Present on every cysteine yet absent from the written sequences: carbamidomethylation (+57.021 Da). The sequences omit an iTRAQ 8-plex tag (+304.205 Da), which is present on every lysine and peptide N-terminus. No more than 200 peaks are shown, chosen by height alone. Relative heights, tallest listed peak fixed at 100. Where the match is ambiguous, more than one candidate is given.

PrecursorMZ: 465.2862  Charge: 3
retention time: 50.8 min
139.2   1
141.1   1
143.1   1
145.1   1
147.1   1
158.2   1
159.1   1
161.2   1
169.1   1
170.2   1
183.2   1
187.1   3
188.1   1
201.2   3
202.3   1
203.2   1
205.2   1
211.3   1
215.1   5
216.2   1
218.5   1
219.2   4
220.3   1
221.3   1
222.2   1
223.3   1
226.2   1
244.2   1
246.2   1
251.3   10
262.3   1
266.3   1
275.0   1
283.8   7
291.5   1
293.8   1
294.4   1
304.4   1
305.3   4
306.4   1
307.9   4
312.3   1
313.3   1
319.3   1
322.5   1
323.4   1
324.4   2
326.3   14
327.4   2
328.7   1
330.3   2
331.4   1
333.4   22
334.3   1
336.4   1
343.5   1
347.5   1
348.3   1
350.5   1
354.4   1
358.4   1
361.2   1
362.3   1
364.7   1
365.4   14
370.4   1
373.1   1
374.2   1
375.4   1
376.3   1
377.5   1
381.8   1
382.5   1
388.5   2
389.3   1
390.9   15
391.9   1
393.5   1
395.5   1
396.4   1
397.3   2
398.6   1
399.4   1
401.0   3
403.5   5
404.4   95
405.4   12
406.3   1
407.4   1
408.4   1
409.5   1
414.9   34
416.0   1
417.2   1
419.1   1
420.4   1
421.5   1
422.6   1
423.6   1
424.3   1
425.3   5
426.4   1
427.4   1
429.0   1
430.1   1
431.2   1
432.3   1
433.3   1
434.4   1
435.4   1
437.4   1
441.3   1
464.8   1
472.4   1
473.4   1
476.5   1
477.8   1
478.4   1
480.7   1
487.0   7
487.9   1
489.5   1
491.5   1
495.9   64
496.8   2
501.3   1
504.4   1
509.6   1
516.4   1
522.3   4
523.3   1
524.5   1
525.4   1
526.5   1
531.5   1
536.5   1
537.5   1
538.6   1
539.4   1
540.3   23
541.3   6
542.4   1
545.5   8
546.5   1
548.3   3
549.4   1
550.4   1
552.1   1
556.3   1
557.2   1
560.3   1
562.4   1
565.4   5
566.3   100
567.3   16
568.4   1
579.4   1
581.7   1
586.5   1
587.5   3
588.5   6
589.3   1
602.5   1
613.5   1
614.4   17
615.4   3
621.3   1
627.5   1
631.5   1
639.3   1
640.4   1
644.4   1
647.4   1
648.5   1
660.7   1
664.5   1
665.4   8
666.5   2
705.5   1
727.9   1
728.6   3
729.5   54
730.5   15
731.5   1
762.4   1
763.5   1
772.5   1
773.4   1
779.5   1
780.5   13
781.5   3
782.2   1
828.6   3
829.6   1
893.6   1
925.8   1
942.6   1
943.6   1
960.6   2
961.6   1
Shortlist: {"VPIDVDK": "secure"}
PTMs: only the fixed ones | Molecular formula: C49[13C]14H108N14[15N]2O18 | Theoretical neutral mass: 1392.8438 Da | Error: -5.0 ppm | Protein match: Nucleobindin-2 (Nucb2, Q9JI85) | Observed mass: 1392.837 Da | Cleavage: one end was not made by the enzyme
Fragment ions:
251.3  b2++
283.8  y2++
333.4  y3++
365.4  b4++
390.9  y4++
404.4  b1
405.4  b1 isotope
414.9  b5++
487.0  y6-H2O++
495.9  y6++
548.3  y2-H2O
549.4  y2-H2O isotope
566.3  y2
567.3  y2 isotope
614.4  b3
615.4  b3 isotope
665.4  y3
666.5  y3 isotope
729.5  b4
730.5  b4 isotope
780.5  y4
781.5  y4 isotope
828.6  b5
829.6  b5 isotope

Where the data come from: The sample was obtained from Rattus rattus. Conditions of this sample: material: INS-1E insulinoma cells; strain: INS-1E. The sample was digested using trypsin. MS/MS on LTQ Orbitrap Velos, fragmentation by CID. Fragment masses are of low resolution, good to about 0.5 m/z.